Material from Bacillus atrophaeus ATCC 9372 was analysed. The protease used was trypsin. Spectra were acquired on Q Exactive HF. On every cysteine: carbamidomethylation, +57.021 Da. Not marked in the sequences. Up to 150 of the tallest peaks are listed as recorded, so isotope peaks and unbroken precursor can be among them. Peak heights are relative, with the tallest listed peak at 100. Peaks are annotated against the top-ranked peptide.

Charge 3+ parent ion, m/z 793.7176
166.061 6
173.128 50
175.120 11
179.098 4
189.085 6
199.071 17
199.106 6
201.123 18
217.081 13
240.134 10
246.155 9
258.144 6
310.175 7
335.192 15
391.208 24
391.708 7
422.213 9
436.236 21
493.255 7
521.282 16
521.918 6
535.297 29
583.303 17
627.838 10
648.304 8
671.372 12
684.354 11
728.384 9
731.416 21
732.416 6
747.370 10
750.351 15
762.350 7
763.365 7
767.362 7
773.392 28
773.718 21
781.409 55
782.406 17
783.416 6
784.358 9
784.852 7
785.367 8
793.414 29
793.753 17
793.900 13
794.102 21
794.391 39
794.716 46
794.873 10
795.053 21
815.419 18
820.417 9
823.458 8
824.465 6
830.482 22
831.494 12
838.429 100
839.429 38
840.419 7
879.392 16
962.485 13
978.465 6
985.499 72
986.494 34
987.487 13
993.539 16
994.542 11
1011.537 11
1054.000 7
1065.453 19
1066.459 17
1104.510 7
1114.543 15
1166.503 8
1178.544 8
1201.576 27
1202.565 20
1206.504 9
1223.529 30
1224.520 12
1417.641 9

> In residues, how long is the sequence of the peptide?
Residue count: 22.

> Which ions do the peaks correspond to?
y_3+ +STK = 335.192 | y_4+ +T = 436.236 | y_5+ +F = 583.303 | y_6+ +T = 684.354 | y_7+ +P = 781.409 | y_7++ = 391.208 | y_8+ +G = 838.429 | y_9+ +F = 985.499 | y_9++ = 493.255 | y_10+ +E = 1114.543 | y_11+ +S = 1201.576 | y_13+ +SE = 1417.641 | b_2+ +TV = 201.123 | b_6+ = 671.372 | b_7+ +G = 728.384 | b_8+ +S = 815.419 | b_9+ +F = 962.485 | y_8-H2O+ = 820.417 | b_14-H2O++ = 762.350 | a_2+ = 173.128 | int TS = 189.085 | int SE-H2O = 199.071 | int PT = 199.106 | int SE = 217.081 | int EK-H2O = 240.134 | int EK = 258.144 | y_7++ 13C = 391.708 | y_7+ 13C = 782.406 | y_7+ 13C2 = 783.416 | y_8+ 13C = 839.429 | y_9+ 13C = 986.494

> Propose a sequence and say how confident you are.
{"TVEKNVGSFSESEFGPTFTSTK": "99%"}
Probable second peptide in the scan: IHANVPVVYYGTGEENDFQAR [z=3] - y_1+ = 175.120 | y_2+ = 246.155 | y_4+ = 521.282 | b_5+ = 535.297 | b_7+ = 731.416 | y_6+ = 750.351 | b_8+ = 830.482 | y_7+ = 879.392 | y_9+ = 1065.453 | y_10+ = 1166.503 | y_11+ = 1223.529